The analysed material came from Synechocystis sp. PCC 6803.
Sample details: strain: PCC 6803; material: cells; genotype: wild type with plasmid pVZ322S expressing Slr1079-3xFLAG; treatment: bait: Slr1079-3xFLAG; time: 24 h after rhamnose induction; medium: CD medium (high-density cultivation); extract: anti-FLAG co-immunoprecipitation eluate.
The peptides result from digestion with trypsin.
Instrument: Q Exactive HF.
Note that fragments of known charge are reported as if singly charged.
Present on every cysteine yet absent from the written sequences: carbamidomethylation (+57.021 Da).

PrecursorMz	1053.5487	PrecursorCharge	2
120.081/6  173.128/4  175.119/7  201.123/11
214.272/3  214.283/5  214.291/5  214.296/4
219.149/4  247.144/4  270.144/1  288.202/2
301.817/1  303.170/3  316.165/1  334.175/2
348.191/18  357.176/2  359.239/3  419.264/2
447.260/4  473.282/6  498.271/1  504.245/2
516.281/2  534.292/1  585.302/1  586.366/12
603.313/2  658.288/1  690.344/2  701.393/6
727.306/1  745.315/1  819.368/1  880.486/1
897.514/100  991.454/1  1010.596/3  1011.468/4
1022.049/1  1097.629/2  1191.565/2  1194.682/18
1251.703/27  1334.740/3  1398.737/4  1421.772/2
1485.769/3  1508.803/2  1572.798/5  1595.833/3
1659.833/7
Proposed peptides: {"TVFVSSSM(+15.99)GPSIPVDINALR": "confident, 99%"}
Chemical formula: C92H152N24O30S
Calculated monoisotopic mass: 2105.0827 Da
Precursor mass error: +0.1 ppm
Backbone bonds with an ion: 17 of 19
Protein match: Large ribosomal subunit protein uL1 (rplA, P36236)
Protein positions: 212-231
Species: Synechocystis sp.
Neutral mass: 2105.083 Da
Order not shown by the fragments: T1-V2, P13-V14
Peak labels: 120.081 imm(F) | 173.128 a2 | 175.119 y1 | 201.123 b2 | 219.149 VF-CO internal | 247.144 VF internal | 288.202 y2 | 316.165 FVS-H2O internal | 334.175 FVS internal | 348.191 b3 | 359.239 y3 | 419.264 a4 | 447.260 b4 | 473.282 y4 | 516.281 b5-H2O | 534.292 b5 | 586.366 y5 | 603.313 b6-H2O | 690.344 b7-H2O | 701.393 y6 | 880.486 y8-NH3 | 897.514 y8 | 991.454 b10-H2O | 1010.596 y9 | 1097.629 y10 | 1191.565 b12-H2O | 1194.682 y11 | 1251.703 y12 | 1334.740 y13-CH4SO | 1398.737 y13 | 1421.772 y14-CH4SO | 1485.769 y14 | 1508.803 y15-CH4SO | 1572.798 y15 | 1595.833 y16-CH4SO | 1659.833 y16